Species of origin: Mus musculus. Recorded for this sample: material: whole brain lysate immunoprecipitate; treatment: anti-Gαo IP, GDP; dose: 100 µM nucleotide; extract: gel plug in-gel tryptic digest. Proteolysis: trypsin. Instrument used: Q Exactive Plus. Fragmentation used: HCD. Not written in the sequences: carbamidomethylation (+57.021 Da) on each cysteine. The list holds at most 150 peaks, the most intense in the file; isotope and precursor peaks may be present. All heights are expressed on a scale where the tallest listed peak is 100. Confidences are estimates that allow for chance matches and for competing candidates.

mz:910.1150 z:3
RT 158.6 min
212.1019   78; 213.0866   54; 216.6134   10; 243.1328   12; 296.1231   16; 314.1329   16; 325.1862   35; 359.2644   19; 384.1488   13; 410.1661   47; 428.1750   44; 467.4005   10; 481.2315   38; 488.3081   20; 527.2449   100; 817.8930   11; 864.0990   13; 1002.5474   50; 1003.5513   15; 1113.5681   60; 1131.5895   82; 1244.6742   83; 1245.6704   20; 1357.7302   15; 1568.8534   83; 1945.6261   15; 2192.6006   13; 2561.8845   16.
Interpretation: [+26.0157]-DATNVGDEGGFAPNILENSEALELVK (0.40)
Precursor neutral mass: 2727.323 Da
Peak annotations: internal PN 212.1019 | b2 213.0866 | internal LE 243.1328 | b3-18 296.1231 | b3 314.1329 | internal PNI 325.1862 | y3 359.2644 | b4-18 410.1661 | b4 428.1750 | y4 488.3081 | b5 527.2449 | y9 1002.5474 | y9 iso1 1003.5513 | y10-18 1113.5681 | y10 1131.5895 | y11 1244.6742 | y11 iso1 1245.6704 | y14 1568.8534